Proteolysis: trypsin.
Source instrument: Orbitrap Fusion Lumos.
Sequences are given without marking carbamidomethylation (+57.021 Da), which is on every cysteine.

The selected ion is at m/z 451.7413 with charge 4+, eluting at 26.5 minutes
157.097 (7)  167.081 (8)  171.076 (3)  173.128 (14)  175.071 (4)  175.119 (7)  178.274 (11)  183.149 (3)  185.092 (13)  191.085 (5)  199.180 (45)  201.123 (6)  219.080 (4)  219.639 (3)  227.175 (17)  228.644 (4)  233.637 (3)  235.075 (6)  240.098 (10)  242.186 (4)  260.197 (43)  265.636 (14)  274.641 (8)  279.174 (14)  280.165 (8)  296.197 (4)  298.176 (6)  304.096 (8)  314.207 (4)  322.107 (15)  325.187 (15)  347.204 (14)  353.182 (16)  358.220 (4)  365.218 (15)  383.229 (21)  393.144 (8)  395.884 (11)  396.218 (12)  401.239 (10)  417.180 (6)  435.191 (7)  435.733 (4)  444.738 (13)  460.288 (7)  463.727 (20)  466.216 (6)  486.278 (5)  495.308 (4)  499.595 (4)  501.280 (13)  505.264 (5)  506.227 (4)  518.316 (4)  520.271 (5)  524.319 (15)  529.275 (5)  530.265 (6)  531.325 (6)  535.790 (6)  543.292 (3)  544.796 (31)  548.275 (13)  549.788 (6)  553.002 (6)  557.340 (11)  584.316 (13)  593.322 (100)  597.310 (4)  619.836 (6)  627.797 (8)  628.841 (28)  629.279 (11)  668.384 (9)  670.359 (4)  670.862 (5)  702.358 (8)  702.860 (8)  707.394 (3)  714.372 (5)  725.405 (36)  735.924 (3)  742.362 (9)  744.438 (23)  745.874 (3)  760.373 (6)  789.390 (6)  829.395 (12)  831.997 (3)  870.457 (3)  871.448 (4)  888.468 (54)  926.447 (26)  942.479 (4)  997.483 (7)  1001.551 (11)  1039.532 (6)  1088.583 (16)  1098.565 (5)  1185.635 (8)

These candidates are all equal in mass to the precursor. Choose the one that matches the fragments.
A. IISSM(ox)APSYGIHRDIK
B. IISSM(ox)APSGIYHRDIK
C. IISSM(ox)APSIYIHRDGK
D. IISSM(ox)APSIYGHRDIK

Answer: D

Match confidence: near certain
Marked peaks: 593.322 (y10++), 888.468 (y7), 199.180 (a2), 260.197 (y2), 725.405 (y6), 544.796 (y9++), 628.841 (y11++), 383.229 (b4-H2O), 227.175 (b2), 1088.583 (y9), 322.107 (int(SSM(ox))), 173.128 (int(IS-CO)), 444.738 (y7++), 501.280 (y8++), 548.275 (b5), 185.092 (int(PS)), 584.316 (y10-H2O++), 396.218 (y10+++ M+1), 1001.551 (y8), 395.884 (y10+++), 401.239 (b4), 668.384 (y5), 1185.635 (y10), 167.081 (int(PS-H2O)), 702.860 (y12++ M+1), 702.358 (y12++), 393.144 (int(SSM(ox)A)), 304.096 (int(SSM(ox)-H2O)), 280.165 (int(PSI-H2O)), 435.191 (int(ISSM(ox))), 157.097 (int(PS-CO)), 530.265 (b5-H2O), 619.836 (y11-H2O++), 201.123 (int(IS)), 531.325 (y4), 789.390 (y14++), 235.075 (int(SM(ox))), 535.790 (y9-H2O++), 466.216 (int(GHRD)), 298.176 (int(PSI)), 191.085 (int(M(ox)A-CO)), 670.862 (y12-CH4SO++ M+1), 175.071 (int(SS)), 670.359 (y12-CH4SO++), 435.733 (y7-H2O++), 296.197 (b3-H2O), 871.448 (y7-NH3), 242.186 (y2-H2O), 219.080 (int(M(ox)A)), 314.207 (b3), 870.457 (y7-H2O), 707.394 (y6-H2O), 745.874 (y13++)